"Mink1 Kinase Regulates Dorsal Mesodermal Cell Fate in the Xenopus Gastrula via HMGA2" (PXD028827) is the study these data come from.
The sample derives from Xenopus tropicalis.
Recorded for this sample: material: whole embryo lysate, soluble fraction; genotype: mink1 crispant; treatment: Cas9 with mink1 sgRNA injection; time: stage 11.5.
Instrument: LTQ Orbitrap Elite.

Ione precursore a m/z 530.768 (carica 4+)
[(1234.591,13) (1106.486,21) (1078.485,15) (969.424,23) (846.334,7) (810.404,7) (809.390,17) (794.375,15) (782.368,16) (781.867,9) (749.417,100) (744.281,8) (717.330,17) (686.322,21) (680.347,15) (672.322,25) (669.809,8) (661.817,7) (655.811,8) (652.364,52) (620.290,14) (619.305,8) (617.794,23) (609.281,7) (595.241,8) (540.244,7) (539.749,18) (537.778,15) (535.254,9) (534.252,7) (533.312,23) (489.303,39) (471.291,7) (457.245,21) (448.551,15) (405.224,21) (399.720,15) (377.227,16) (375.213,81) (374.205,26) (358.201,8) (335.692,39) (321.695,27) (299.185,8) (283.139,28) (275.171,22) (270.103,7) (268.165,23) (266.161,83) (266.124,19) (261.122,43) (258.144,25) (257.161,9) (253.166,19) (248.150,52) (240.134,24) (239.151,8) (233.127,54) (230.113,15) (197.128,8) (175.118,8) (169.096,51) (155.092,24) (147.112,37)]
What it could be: {"HKPAVHQFEC(cam)HPYLTQK": "99%"}
Calculated mass: 2119.0422 Da | Neutral mass: 2119.043 Da | Residues the ladder does not order: H1-K2, P3-V5, F8-E9, L14-T15
Peaks accounted for: {"749.417": "y6", "266.161": "b2", "375.213": "y6++", "233.127": "int(PY-CO)", "652.364": "y5", "248.150": "b2-H2O", "169.096": "int(PA)", "261.122": "int(PY)", "489.303": "y4", "335.692": "b6++", "147.112": "y1", "374.205": "int(PYL)", "258.144": "y2-NH3", "268.165": "int(PAV)", "617.794": "b10++", "533.312": "b5", "275.171": "y2", "405.224": "int(PAVH)", "686.322": "b11++", "266.124": "int(HQ)", "717.330": "y11-NH3++", "230.113": "int(TQ)", "537.778": "b9++", "680.347": "int(PAVHQF)", "794.375": "y12++", "399.720": "b7++", "1234.591": "b10", "257.161": "y2-H2O", "358.201": "y3-H2O", "471.291": "y4-H2O", "661.817": "y10++", "609.281": "b10-NH3++"}